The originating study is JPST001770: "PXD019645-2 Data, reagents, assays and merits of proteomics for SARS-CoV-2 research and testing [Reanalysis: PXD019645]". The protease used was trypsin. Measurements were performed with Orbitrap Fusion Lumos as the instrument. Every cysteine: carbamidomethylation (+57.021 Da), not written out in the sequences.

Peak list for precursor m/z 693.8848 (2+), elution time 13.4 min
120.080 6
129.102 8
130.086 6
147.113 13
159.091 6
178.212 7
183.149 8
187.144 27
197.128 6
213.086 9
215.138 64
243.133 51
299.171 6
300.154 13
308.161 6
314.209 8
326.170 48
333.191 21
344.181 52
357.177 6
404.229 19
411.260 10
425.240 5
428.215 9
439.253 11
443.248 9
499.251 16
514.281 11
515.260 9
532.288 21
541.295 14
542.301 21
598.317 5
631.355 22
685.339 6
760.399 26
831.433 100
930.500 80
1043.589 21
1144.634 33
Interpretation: LETLVAEVQAWK
Probability correct: 99%
Close rivals: n/a
Mods: none | Chemical formula: C64H103N15O19 | Calculated mass: 1385.7555 Da | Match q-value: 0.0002 | Measured neutral mass: 1385.755 Da
Peak identities: 831.433 (y7), 930.500 (y8), 215.138 (a2), 344.181 (b3), 243.133 (b2), 326.170 (b3-H2O), 1144.634 (y10), 760.399 (y6), 631.355 (y5), 333.191 (y2), 1043.589 (y9), 532.288 (y4), 404.229 (y3), 300.154 (internal VAE), 147.113 (y1), 439.253 (b4-H2O), 443.248 (internal ETLV), 515.260 (y4-NH3), 428.215 (internal AEVQ), 314.209 (internal TLV), 129.102 (y1-H2O), 130.086 (y1-NH3), 357.177 (internal EVQ), 299.171 (internal VQA), 159.091 (immonium W)